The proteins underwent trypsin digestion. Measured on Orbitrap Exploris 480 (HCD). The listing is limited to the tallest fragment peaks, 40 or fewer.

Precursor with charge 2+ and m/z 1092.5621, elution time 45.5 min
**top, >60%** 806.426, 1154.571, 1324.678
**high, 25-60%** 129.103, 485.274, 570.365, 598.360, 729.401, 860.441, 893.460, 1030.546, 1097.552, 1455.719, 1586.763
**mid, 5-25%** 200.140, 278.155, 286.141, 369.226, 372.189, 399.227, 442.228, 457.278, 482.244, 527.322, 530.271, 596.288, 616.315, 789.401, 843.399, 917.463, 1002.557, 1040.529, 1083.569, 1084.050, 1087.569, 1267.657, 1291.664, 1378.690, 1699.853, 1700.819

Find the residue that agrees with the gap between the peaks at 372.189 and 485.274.
Gap 113.085: leucine or isoleucine (L/I), residue mass 113.084.

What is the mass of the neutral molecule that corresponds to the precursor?
That works out to 2183.110 Da: (m/z − 1.00728) × 2.

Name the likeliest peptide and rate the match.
{"AKGDLIMMGIGGFSPLNGFMK": "very strong, 99%"}

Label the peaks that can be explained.
y11 at 1154.571 | y13 at 1324.678 | y7 at 806.426 | y15 at 1586.763 | y14 at 1455.719 | b6 at 598.360 | b10 at 1030.546 | b7 at 729.401 | b8 at 860.441 | b5 at 485.274 | y8 at 893.460 | y1-H2O at 129.103 | y10 at 1097.552 | a6 at 570.365 | b4 at 372.189 | y4 at 482.244 | y5 at 596.288 | b9 at 917.463 | y12 at 1267.657 | GDLI internal at 399.227 | p-NH3++ at 1084.050 | y16 at 1699.853 | GDL internal at 286.141 | y2 at 278.155 | b14 at 1378.690 | a5 at 457.278 | b11 at 1087.569 | b2 at 200.140 | y7-NH3 at 789.401 | a10 at 1002.557 | b13 at 1291.664 | y9 at 1040.529

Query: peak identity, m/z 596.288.
The ion at m/z 596.288 is y5, corresponding to the last 5 residues (NGFMK), charge 1+.